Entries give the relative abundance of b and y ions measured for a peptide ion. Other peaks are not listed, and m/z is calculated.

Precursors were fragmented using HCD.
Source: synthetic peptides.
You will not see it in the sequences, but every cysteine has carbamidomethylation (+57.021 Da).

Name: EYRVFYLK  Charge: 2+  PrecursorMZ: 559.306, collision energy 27
147.1128 (75) [y1]
260.1969 (34) [y2]
293.1132 (2) [b2]
348.1792 (2) [b5 2+]
423.2602 (11) [y3]
429.7109 (11) [b6 2+]
449.2143 (4) [b3]
486.2529 (1) [b7 2+]
494.7844 (86) [y7 2+]
548.2827 (6) [b4]
570.3286 (8) [y4]
669.3970 (4) [y5]
695.3511 (29) [b5]
825.4981 (4) [y6]
858.4145 (99) [b6]
971.4985 (100) [b7]

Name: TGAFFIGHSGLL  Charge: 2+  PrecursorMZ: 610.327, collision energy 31
132.1019 (18) [y1]
159.0764 (85) [b2]
230.1135 (100) [b3]
245.1860 (6) [y2]
377.1819 (22) [b4]
389.2395 (3) [y4]
422.2398 (3) [y8 2+]
488.2378 (2) [b10 2+]
495.7740 (3) [y9 2+]
524.2504 (13) [b5]
526.2984 (16) [y5]
531.2925 (4) [y10 2+]
583.3198 (51) [y6]
637.3344 (2) [b6]
694.3559 (3) [b7]
696.4039 (48) [y7]
843.4723 (56) [y8]
918.4468 (2) [b9]
975.4683 (12) [b10]
990.5407 (28) [y9]
1061.5779 (9) [y10]
1088.5524 (8) [b11]
1118.5994 (5) [y11]

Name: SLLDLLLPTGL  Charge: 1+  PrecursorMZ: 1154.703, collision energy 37
201.1234 (94) [b2]
290.1711 (21) [y3]
314.2074 (46) [b3]
387.2238 (34) [y4]
429.2344 (100) [b4]
542.3184 (53) [b5]
655.4025 (21) [b6]

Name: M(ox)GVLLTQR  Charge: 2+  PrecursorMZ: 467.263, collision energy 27
175.1190 (4) [y1]
205.0641 (24) [b2]
303.1775 (4) [y2]
304.1326 (55) [b3]
315.7003 (1) [y5 2+]
404.2252 (30) [y3]
417.2166 (5) [b4]
517.3093 (39) [y4]
530.3007 (2) [b5]
630.3933 (100) [y5]
729.4617 (13) [y6]
786.4832 (16) [y7]

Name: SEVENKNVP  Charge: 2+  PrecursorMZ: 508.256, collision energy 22
116.0706 (64) [y1]
217.0819 (14) [b2]
316.1503 (7) [b3]
400.2191 (5) [y7 2+]
401.1905 (6) [b7 2+]
450.7247 (8) [b8 2+]
687.3308 (7) [b6]
700.3624 (7) [y6]
799.4308 (8) [y7]
801.3737 (22) [b7]
900.4421 (100) [b8]

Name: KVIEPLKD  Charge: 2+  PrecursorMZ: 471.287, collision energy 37
228.1707 (12) [b2]
262.1397 (100) [y2]
341.2547 (12) [b3]
375.2238 (15) [y3]
470.2973 (23) [b4]
472.2766 (100) [y4]
567.3501 (8) [b5]
601.3192 (8) [y5]
680.4341 (8) [b6]
714.4033 (12) [y6]
813.4716 (8) [y7]

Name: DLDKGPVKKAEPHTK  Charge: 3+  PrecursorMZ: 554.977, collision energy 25
147.1128 (14) [y1]
229.1183 (20) [b2]
248.1605 (19) [y2]
344.1452 (20) [b3]
405.7271 (44) [y7 2+]
469.7745 (8) [y8 2+]
482.2722 (55) [y4]
491.2900 (79) [b9 2+]
526.8086 (23) [b10 2+]
591.3299 (100) [b11 2+]
596.3458 (51) [y11 2+]
660.3933 (36) [y12 2+]
682.3519 (44) [y6]
708.3857 (40) [b13 2+]
717.9068 (89) [y13 2+]
725.3828 (11) [b7]
758.9095 (25) [b14 2+]
810.4468 (17) [y7]
853.4778 (23) [b8]